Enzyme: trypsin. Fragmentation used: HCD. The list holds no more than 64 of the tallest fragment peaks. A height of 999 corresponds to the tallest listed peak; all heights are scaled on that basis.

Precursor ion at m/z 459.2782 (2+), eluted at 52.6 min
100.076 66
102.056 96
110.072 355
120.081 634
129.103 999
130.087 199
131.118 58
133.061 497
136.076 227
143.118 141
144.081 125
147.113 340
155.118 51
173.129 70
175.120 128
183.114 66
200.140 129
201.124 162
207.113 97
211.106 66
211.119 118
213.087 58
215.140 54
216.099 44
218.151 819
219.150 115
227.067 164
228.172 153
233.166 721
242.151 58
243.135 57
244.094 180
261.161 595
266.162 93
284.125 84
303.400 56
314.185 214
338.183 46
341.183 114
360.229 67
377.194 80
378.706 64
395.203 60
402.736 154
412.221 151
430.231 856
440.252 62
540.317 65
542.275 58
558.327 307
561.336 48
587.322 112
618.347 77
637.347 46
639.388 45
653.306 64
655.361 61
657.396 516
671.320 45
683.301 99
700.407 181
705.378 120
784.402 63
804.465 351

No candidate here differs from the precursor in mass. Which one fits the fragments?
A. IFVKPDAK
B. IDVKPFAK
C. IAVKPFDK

The answer is A.

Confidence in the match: 0.99
Fragment assignments:
120.081,immonium F
129.103,y1-H2O
130.087,y1-NH3
147.113,y1
200.140,y2-H2O
201.124,y2-NH3
213.087,int. PD
218.151,y2
228.172,int. VK
233.166,a2
261.161,b2
284.125,int. PDA
341.183,int. KPD
360.229,b3
402.736,y7++
412.221,y4-H2O
430.231,y4
440.252,int. VKPD
540.317,y5-H2O
558.327,y5
639.388,y6-H2O
657.396,y6
700.407,b6
804.465,y7